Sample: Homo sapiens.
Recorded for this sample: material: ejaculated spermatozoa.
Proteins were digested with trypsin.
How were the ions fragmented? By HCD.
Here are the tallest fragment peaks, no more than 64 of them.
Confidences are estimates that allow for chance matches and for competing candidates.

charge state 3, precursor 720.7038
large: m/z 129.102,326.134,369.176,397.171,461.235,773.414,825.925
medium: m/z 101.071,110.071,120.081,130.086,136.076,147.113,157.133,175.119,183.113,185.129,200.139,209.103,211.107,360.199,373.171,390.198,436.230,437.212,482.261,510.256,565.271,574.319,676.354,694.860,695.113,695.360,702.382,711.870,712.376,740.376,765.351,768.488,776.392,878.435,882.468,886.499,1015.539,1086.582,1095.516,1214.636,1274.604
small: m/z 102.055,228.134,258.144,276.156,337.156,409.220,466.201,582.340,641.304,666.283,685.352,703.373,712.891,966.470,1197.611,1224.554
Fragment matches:
101.07 immonium Q
102.06 immonium E
110.07 immonium H
129.10 y1-H2O
130.09 y1-NH3
147.11 y1
157.13 int. AI-CO
183.11 a2
185.13 int. AI
209.10 int. AH
211.11 b2
258.14 y2-H2O
276.16 y2
326.13 b3
369.18 a4
373.17 y3-NH3
390.20 y3
397.17 b4
437.21 int. VEAH
461.24 y4
466.20 int. EAHQ
482.26 a5
510.26 b5
574.32 y5
676.35 y12^2
685.35 y6-NH3
702.38 y6
711.87 y13^2
712.38 y13^2 iso1
773.41 y7
776.39 y14^2
825.93 y15^2
882.47 y16^2
886.50 y8
1015.54 y9
1086.58 y10
1197.61 y11-NH3
1214.64 y11
1274.60 b12
Best match: (pyro)-QVDAIVEAHQAEIAQLANEK
Match confidence: 0.99
Mods: cyclisation to pyroglutamate on the N-terminus
Precursor mass error: +1.7 ppm
Explained intensity: 73%
Source protein: Leucine-rich repeat and coiled-coil domain-containing protein 1 (LRRCC1, Q9C099)
Measured neutral mass: 2159.090 Da
Residues the ladder does not order: Q1-V2